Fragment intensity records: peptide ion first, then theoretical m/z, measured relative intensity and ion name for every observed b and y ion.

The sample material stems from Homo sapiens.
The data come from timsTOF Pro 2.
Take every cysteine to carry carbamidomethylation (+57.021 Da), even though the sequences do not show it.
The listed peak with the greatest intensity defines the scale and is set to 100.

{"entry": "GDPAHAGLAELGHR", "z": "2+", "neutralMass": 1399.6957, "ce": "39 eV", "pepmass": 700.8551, "mz": [478.204,549.242,606.263,682.363,719.347,795.447,852.469,923.506,1060.565], "h": [70,40,47,57,42,63,100,42,32], "label": ["b5","b6","b7","y6","b8","y7","y8","y9","y10"]}

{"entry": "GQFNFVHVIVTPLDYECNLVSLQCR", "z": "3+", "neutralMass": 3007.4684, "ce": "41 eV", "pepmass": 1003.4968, "mz": [335.150,463.208,571.311,663.324,762.393,835.387,875.477,929.463,930.470,1042.547,1124.049,1149.550,1242.663], "h": [66,100,58,49,77,71,6,37,84,47,41,52,40], "label": ["y2","y3","b10^2","y5","y6","y13^2","y7","b8","b16^2","b9","b19^2","y9","b11"]}

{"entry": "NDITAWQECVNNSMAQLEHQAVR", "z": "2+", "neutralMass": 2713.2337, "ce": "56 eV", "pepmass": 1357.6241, "mz": [343.161,515.246,610.342,701.325,739.385,829.384,852.469,980.527,1051.564,1217.526,1269.637,1331.568], "h": [85,86,77,21,100,62,50,63,81,69,34,67], "label": ["b3","b5","y5","b6","y6","b7","y7","y8","y9","b10","y11","b11"]}

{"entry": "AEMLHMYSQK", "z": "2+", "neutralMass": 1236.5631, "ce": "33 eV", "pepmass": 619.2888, "mz": [332.127,362.203,445.212,525.267,582.270,656.307,713.311,793.366,876.374,963.406], "h": [68,59,8,88,79,100,17,78,99,37], "label": ["b3","y3","b4","y4","b5","y5","b6","y6","b7","b8"]}